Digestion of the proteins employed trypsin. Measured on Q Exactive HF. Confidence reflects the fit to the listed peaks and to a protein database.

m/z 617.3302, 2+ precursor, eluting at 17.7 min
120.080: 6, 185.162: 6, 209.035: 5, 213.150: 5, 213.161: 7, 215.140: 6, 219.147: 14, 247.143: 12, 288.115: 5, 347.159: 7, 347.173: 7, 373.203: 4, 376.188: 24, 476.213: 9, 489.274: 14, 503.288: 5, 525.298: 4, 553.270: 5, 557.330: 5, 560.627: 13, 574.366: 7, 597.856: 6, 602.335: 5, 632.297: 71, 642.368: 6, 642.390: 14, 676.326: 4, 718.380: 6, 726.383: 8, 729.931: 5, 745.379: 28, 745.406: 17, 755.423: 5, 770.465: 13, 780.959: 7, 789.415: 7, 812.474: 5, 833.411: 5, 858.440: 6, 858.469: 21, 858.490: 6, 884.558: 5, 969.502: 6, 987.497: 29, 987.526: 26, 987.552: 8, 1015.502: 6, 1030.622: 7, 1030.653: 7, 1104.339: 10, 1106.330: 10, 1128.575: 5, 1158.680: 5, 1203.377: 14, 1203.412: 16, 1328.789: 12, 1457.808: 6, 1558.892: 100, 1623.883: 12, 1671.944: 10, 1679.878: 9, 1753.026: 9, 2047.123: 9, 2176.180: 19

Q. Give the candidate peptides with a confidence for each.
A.
1. FVELLGVEGDR 99%

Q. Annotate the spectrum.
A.
  120.08 F immonium
  219.15 a2
  247.14 b2
  347.17 y3
  376.19 b3
  476.21 y4
  489.27 b4
  632.30 y6
  745.38 y7
  858.47 y8
  969.50 y9-H2O
  987.50 y9

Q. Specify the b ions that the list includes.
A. b2, b3 and b4.

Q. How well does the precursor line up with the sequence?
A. The theoretical m/z is 617.3273, which gives an error of +4.7 ppm.

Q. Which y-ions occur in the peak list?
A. y3, y4, y6, y7, y8 and y9.

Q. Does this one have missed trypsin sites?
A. It has none.